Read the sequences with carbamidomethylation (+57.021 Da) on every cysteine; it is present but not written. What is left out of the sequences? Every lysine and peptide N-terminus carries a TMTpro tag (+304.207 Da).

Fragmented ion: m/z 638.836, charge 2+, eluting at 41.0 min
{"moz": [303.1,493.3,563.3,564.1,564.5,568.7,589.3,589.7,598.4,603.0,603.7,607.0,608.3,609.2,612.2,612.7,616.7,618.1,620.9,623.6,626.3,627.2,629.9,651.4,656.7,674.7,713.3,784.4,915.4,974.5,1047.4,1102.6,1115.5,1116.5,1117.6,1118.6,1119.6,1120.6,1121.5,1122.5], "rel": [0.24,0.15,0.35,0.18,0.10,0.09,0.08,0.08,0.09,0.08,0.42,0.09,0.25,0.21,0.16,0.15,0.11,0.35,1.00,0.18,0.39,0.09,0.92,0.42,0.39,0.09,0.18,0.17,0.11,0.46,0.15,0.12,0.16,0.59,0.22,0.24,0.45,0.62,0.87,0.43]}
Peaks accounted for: 629.9 prec-H2O²⁺, 974.5 b7, 651.4 b4, 626.3 y6, 608.3 y6-H2O, 303.1 y3, 713.3 y7, 784.4 y8, 493.3 b2, 1102.6 b9, 915.4 y9, 627.2 y6 13C
Sequences that fit:
- GMASPPEGAR, 99%
Modified residues: only the fixed ones
Elemental formula: C47[13C]7H90N14[15N]2O17S
Share of listed intensity explained: 30%
From protein: L-fuco-beta-pyranose dehydrogenase (KY5_6304c, A0A291QIB2)
Taxon: Streptomyces formicae
Neutral mass: 1275.657 Da
Residues whose order the peaks leave open: P5-E7, G8-A9

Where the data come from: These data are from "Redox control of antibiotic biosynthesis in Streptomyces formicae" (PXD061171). Sample source (organism): Streptomyces formicae. Experimental condition: material: whole-cell biomass; medium: SFM agar; time: 5 days growth. Protease used: trypsin. Instrument = Orbitrap Eclipse; fragmentation = CID. MS2 resolution: low (0.5 m/z tolerance).